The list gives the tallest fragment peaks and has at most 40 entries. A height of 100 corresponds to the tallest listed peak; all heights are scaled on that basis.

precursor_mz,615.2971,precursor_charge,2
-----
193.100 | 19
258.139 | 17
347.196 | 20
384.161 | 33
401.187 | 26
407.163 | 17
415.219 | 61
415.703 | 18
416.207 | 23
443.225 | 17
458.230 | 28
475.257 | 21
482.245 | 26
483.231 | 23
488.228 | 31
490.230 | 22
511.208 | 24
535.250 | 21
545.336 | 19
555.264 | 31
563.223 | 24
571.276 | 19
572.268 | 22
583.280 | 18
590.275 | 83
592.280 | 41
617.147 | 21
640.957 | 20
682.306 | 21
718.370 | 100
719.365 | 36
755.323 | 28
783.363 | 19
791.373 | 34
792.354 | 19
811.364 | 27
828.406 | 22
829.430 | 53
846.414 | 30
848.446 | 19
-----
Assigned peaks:
347.196,y3
475.257,y4
590.275,y5
718.370,y6
384.161,b3
755.323,b6
458.230,y4-NH3
572.268,y5-H2O
828.406,y7-H2O
193.100,a2
443.225,internal-KDQA
535.250,internal-YQKD
Suggested sequence: YGYQKDQAEK 0.90
Mods: none | Error: +5.9 ppm | Explained intensity: 36% | Backbone bonds with an ion: 5 of 9 | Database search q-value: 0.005 | Measured neutral mass: 1228.580 Da

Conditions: Peptides were generated by digestion with trypsin.